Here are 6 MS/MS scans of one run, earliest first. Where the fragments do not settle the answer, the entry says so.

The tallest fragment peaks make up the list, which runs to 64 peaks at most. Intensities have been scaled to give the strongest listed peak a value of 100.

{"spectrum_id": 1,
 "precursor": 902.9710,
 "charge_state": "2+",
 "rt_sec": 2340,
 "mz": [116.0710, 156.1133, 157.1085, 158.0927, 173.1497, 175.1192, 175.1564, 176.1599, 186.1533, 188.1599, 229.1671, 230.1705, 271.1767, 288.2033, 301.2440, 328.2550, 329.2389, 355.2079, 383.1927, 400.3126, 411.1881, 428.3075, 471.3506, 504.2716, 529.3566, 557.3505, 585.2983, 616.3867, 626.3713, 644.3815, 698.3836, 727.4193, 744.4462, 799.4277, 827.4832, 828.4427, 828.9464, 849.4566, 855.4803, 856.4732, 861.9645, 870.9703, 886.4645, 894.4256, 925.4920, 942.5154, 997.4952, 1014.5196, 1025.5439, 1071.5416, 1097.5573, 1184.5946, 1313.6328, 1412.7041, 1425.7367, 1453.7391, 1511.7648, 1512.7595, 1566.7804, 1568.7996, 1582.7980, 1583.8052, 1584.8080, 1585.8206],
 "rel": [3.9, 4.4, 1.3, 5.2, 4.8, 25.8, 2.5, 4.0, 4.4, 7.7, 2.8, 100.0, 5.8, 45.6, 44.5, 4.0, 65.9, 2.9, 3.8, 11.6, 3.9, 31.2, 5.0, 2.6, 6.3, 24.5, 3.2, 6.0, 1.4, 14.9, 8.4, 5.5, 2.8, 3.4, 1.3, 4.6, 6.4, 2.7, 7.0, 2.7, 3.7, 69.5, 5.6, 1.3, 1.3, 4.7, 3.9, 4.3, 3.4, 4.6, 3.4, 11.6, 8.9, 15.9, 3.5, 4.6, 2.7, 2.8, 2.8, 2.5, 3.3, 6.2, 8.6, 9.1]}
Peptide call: [+229.1629]-VVESM[+15.9949]QSTLD[-18.0106]AEIR
P(correct): 75%
Alternatives: [+229.1629]-VVESM[+15.9949]QSTLDAE[-18.0106]IR [10%]
Positional isomers that this scan does not fully resolve.
What each peak is (best match):
m/z 175.1192: y1
m/z 288.2033: y2
m/z 585.2983: y5
m/z 698.3836: y6
m/z 799.4277: y7
m/z 886.4645: y8
m/z 1014.5196: y9
m/z 329.2389: b1
m/z 428.3075: b2
m/z 557.3505: b3
m/z 644.3815: b4
m/z 157.1085: y1-H2O
m/z 158.0927: y1-NH3
m/z 271.1767: y2-NH3
m/z 997.4952: y9-NH3
m/z 1097.5573: y10-CH4SO
m/z 1184.5946: y11-CH4SO
m/z 1313.6328: y12-CH4SO
m/z 1412.7041: y13-CH4SO
m/z 626.3713: b4-H2O
m/z 727.4193: b5-CH4SO
m/z 855.4803: b6-CH4SO
m/z 942.5154: b7-CH4SO
m/z 1453.7391: b12-CH4SO
m/z 301.2440: a1
m/z 400.3126: a2
m/z 529.3566: a3
m/z 616.3867: a4
m/z 870.9703: precursor-CH4SO++
m/z 383.1927: internal TLD[-18.0106]A
m/z 411.1881: internal LD[-18.0106]AE
m/z 230.1705: whole tag

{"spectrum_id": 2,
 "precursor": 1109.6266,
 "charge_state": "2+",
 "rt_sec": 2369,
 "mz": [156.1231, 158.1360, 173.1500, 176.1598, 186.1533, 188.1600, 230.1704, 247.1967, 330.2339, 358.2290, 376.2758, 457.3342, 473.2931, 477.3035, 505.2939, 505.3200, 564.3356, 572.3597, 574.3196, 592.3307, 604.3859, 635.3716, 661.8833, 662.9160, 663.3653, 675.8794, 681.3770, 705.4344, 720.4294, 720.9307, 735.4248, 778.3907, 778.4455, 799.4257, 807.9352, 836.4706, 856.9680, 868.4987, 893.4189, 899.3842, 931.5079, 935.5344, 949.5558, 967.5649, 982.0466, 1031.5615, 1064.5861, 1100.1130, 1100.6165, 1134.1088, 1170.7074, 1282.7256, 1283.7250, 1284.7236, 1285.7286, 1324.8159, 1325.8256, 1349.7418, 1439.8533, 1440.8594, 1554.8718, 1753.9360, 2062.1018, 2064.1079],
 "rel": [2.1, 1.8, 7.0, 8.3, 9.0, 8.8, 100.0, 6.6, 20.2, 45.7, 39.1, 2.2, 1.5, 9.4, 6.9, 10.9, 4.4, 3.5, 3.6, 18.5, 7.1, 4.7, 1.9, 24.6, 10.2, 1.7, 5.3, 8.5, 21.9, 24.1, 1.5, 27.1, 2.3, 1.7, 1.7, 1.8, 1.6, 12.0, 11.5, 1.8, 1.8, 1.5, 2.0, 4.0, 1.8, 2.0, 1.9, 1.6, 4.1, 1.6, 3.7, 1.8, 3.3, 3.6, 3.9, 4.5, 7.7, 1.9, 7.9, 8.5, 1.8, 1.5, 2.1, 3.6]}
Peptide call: [+229.1629]-QFSAN[+0.9840]DK[+229.1629]VYTVEK[+229.1629] at M+1
P(correct): 90%
What each peak is:
m/z 376.2758: y1
m/z 505.3200: y2
m/z 604.3859: y3
m/z 705.4344: y4
m/z 868.4987: y5
m/z 967.5649: y6
m/z 1324.8159: y7
m/z 662.9160: y7++
m/z 1439.8533: y8
m/z 720.4294: y8++
m/z 1554.8718: y9
m/z 358.2290: b1
m/z 505.2939: b2
m/z 592.3307: b3
m/z 663.3653: b4
m/z 778.3907: b5
m/z 893.4189: b6
m/z 1349.7418: b8
m/z 856.9680: b11++
m/z 949.5558: y6-H2O
m/z 574.3196: b3-H2O
m/z 330.2339: a1
m/z 477.3035: a2
m/z 564.3356: a3
m/z 635.3716: a4
m/z 1100.1130: precursor-H2O++
m/z 1100.6165: precursor-NH3++
m/z 457.3342: internal K[+229.1629]V
m/z 473.2931: internal DK[+229.1629]
m/z 572.3597: internal DK[+229.1629]V
m/z 735.4248: internal DK[+229.1629]VY
m/z 230.1704: whole tag
m/z 720.9307: y8++ isotope
m/z 1325.8256: y7 isotope
m/z 1440.8594: y8 isotope

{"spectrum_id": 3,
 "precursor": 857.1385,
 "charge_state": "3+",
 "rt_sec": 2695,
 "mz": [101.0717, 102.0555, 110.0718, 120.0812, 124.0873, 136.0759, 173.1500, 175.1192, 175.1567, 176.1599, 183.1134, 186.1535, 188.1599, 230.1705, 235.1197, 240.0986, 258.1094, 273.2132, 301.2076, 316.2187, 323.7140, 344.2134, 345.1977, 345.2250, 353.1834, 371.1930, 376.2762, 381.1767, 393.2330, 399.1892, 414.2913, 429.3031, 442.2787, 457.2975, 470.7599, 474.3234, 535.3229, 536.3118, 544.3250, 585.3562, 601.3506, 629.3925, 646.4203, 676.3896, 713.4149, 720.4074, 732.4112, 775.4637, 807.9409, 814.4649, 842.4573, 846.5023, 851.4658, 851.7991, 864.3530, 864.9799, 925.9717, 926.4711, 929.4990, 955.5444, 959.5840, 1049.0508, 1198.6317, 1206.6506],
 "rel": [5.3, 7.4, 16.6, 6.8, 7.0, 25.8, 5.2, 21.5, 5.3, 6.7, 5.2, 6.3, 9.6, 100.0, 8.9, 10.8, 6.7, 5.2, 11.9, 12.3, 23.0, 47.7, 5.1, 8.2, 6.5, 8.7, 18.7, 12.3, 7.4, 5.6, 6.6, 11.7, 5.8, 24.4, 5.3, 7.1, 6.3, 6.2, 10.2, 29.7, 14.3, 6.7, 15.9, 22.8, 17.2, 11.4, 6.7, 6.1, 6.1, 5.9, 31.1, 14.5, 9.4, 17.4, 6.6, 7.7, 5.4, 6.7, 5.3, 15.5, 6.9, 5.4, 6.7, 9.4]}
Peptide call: [+229.1629]-NLQQEISD[-18.0106]LTEQIAEGGK[+229.1629]R
P(correct): 55%
Alternatives: [+229.1629]-NLQQEIS[-18.0106]DLTEQIAEGGK[+229.1629]R [20%]; [+229.1629]-NLQQEISDLTE[-18.0106]QIAEGGK[+229.1629]R [5%]; [+229.1629]-NLQQEISDLT[-18.0106]EQIAEGGK[+229.1629]R [5%]
Positional isomers that this scan does not fully resolve.
What each peak is (best match):
m/z 175.1192: y1
m/z 646.4203: y4
m/z 323.7140: y4++
m/z 775.4637: y5
m/z 846.5023: y6
m/z 959.5840: y7
m/z 544.3250: y8++
m/z 807.9409: y13++
m/z 344.2134: b1
m/z 457.2975: b2
m/z 585.3562: b3
m/z 713.4149: b4
m/z 842.4573: b5
m/z 955.5444: b6
m/z 629.3925: y4-NH3
m/z 535.3229: y8-H2O++
m/z 316.2187: a1
m/z 429.3031: a2
m/z 814.4649: a5
m/z 851.4658: precursor-NH3+++
m/z 240.0986: internal AEG-H2O
m/z 258.1094: internal AEG
m/z 353.1834: internal QEI-H2O
m/z 371.1930: internal QEI
m/z 399.1892: internal SD[-18.0106]LT
m/z 601.3506: internal EGGK[+229.1629]
m/z 101.0717: Q immonium
m/z 102.0555: E immonium
m/z 230.1705: whole tag
m/z 851.7991: precursor-NH3+++ isotope

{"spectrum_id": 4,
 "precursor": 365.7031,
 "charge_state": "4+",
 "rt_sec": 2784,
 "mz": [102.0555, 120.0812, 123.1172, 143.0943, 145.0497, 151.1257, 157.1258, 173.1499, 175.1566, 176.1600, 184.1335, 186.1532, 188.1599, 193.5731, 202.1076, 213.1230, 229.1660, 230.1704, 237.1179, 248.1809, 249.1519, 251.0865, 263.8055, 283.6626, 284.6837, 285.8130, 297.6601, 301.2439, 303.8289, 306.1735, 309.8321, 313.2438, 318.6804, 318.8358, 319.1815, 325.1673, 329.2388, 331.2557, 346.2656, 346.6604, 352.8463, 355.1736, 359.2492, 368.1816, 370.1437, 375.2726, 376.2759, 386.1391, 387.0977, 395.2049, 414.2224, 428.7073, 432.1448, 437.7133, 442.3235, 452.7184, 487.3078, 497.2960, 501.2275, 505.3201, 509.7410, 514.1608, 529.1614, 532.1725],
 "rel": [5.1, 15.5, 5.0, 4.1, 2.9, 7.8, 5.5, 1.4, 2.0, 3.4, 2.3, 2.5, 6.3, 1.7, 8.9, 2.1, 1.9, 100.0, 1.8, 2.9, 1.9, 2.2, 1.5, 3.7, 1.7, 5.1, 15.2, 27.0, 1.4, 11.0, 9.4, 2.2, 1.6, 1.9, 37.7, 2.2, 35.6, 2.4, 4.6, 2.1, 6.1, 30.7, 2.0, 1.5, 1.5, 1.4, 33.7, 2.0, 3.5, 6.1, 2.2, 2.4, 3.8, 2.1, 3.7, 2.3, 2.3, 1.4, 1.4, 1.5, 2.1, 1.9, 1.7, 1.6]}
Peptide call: [+229.1629]-VINDFVEK[+229.1629], carrying a calcium ion in place of two protons (+37.947 Da) at an undetermined site
P(correct): 90%
What each peak is:
m/z 376.2759: y1
m/z 505.3201: y2
m/z 452.7184: y5++
m/z 509.7410: y6++
m/z 329.2388: b1
m/z 442.3235: b2
m/z 359.2492: y1-NH3
m/z 487.3078: y2-H2O
m/z 501.2275: y6-NH3++
m/z 301.2439: a1
m/z 514.1608: internal ND[+37.9469]FV
m/z 529.1614: internal D[+37.9469]FVE
m/z 102.0555: E immonium
m/z 120.0812: F immonium
m/z 230.1704: whole tag

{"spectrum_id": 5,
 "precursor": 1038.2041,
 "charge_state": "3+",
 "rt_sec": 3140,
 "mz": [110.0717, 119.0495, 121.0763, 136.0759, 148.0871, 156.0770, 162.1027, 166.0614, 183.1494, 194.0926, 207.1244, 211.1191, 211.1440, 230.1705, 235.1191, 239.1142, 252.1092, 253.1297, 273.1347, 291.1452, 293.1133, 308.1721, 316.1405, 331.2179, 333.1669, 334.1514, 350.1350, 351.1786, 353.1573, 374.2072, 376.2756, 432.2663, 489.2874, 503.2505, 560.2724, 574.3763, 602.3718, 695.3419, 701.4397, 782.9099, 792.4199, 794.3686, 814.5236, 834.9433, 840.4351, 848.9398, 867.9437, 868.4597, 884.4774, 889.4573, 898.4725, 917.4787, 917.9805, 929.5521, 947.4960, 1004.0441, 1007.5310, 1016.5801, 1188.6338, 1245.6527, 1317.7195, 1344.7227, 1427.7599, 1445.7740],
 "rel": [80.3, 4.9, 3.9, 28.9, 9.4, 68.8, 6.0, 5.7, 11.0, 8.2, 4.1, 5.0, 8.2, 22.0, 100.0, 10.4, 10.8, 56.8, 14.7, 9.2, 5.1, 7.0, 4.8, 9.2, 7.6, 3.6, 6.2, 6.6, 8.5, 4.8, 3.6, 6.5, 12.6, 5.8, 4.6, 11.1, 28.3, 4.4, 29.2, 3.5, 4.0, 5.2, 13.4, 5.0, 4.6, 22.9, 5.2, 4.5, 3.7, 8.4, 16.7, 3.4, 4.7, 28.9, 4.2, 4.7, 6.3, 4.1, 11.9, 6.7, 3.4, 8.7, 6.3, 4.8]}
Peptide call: none found

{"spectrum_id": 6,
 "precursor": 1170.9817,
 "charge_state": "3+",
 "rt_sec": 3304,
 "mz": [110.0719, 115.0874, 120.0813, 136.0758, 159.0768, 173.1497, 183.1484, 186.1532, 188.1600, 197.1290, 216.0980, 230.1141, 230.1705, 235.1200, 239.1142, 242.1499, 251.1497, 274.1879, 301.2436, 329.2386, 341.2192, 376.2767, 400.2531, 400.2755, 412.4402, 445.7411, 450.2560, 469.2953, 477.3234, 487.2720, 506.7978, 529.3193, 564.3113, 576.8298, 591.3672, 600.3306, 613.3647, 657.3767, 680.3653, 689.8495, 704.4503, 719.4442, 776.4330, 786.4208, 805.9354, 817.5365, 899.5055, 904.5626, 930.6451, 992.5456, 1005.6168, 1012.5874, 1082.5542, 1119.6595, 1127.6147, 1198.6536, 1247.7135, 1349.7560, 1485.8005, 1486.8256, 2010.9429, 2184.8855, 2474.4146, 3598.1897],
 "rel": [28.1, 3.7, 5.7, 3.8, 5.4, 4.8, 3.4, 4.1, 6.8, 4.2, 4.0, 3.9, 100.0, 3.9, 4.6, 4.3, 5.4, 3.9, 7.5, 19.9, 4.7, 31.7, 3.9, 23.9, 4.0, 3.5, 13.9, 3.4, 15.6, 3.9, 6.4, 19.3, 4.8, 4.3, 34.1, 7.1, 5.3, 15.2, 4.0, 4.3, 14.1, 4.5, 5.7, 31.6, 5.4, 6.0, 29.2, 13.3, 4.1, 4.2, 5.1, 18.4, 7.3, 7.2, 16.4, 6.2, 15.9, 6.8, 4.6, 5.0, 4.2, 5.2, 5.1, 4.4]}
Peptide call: [+229.1629]-VAEQELLDASERVQLLHTQ[+0.9840]NTSLINTK[+229.1629] at M+1
P(correct): 60%
Alternatives: [+229.1629]-VAEQELLDASERVQ[+0.9840]LLHTQNTSLINTK[+229.1629] at M+1 [15%]; [+229.1629]-VAEQELLDASERVQLLHTQN[+0.9840]TSLINTK[+229.1629] at M+1 [10%]
What each peak is (best match):
m/z 376.2767: y1
m/z 477.3234: y2
m/z 591.3672: y3
m/z 704.4503: y4
m/z 817.5365: y5
m/z 904.5626: y6
m/z 1005.6168: y7
m/z 1119.6595: y8
m/z 1349.7560: y10
m/z 329.2386: b1
m/z 400.2755: b2
m/z 529.3193: b3
m/z 657.3767: b4
m/z 786.4208: b5
m/z 899.5055: b6
m/z 1012.5874: b7
m/z 1127.6147: b8
m/z 1198.6536: b9
m/z 301.2436: a1
m/z 159.0768: internal AS
m/z 216.0980: internal NT
m/z 239.1142: internal HT
m/z 242.1499: internal QL
m/z 251.1497: internal LH
m/z 341.2192: internal VQL
m/z 110.0719: H immonium
m/z 230.1705: whole tag

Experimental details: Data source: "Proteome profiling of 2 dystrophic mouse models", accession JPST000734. The biological source of the sample is Mus musculus. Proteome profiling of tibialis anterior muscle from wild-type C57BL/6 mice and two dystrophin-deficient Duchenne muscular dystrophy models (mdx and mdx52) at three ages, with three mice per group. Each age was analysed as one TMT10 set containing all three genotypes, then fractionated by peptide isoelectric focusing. The sample: strain: C57BL/6 background; material: tibialis anterior muscle; health: mixed: healthy and Duchenne muscular dystrophy models; time: 80 weeks of age; multiplexed genotypes: wild type, mdx, mdx52 (3 mice each); fraction: IEF fraction 46. The proteins had been digested by trypsin. MS2 spectra: HCD, acquired on Q Exactive.